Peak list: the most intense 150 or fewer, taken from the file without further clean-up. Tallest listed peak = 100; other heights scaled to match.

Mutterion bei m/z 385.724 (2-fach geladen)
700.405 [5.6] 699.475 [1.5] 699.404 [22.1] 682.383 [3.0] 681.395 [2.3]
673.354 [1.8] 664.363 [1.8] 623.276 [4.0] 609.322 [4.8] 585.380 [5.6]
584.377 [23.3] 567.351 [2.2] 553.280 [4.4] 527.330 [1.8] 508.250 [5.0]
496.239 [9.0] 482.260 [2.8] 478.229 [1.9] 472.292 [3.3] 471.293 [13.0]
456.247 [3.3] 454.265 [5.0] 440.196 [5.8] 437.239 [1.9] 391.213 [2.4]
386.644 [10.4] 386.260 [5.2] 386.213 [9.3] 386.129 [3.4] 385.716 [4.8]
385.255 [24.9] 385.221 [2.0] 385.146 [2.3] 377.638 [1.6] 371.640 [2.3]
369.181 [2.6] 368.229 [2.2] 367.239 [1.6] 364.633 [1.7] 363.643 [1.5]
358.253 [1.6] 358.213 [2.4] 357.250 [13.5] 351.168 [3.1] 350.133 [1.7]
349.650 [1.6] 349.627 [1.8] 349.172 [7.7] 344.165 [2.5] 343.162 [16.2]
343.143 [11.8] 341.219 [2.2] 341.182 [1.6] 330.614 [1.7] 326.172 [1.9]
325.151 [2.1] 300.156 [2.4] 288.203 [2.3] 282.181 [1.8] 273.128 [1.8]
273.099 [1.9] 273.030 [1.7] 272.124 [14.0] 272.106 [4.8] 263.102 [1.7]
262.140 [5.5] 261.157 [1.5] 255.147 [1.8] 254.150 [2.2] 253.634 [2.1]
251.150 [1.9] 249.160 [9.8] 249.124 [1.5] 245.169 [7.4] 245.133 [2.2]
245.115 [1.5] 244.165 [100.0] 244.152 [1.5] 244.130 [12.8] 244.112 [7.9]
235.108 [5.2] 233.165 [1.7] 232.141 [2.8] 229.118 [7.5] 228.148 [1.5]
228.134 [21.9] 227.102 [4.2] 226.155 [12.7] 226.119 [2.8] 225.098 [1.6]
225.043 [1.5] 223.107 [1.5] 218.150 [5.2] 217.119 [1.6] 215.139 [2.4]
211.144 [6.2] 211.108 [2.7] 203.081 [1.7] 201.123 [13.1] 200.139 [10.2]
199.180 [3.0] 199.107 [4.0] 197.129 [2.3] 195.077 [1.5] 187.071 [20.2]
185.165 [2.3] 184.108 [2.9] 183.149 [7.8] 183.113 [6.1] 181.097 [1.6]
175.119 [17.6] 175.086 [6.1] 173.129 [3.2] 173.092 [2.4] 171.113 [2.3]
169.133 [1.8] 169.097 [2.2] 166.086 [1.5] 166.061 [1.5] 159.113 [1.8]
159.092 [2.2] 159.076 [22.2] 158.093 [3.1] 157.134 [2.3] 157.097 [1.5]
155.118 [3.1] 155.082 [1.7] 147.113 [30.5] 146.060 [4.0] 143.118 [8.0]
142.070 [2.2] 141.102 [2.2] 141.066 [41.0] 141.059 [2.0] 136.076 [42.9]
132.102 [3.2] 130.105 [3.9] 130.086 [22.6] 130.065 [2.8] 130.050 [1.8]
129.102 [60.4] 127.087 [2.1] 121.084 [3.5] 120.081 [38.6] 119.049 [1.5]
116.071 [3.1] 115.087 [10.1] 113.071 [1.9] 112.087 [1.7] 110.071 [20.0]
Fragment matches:
* 129.102 = y1-H2O
* 130.086 = y1-NH3
* 147.113 = y1
* 159.076 = a2
* 187.071 = b2
* 226.155 = y2-H2O
* 244.165 = y2
* 245.169 = y2 isotope
* 300.156 = b3
* 341.219 = internal-LNL
* 343.162 = internal-DLN
* 344.165 = internal-DLN isotope
* 357.250 = y3
* 358.253 = y3 isotope
* 454.265 = y4-NH3
* 456.247 = internal-DLNL
* 471.293 = y4
* 472.292 = y4 isotope
* 567.351 = y5-NH3
* 584.377 = y5
* 585.380 = y5 isotope
* 681.395 = y6-H2O
* 682.383 = y6-NH3
* 699.404 = y6
* 700.405 = y6 isotope
Best candidate: ADLNLPK, 99%
Formula: C34H59N9O11 | Calculated monoisotopic mass: 769.4334 Da | Matched intensity: 39% | Bonds covered: 6 of 6 | Source protein: Tyrosine-protein phosphatase non-receptor type substrate 1 (SIRPA, O46631) | Taxon: Bos taurus

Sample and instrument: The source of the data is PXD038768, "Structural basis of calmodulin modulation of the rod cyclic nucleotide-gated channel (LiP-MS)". The sample derives from Bos taurus. Rod outer segments in LiP buffer, calmodulin titration, 5 min proteinase K or water, boiled, deoxycholate, TCEP/iodoacetamide, trypsin/Lys-C, C18 cleanup; Easy-nLC 1200 C18 120 min gradient, Orbitrap Exploris 480, 41-window DIA; pooled DDA for library. Sample conditions: material: rod outer segment membranes. For digestion, trypsin was used. Acquisition details: instrument Orbitrap Exploris 480, fragmentation HCD.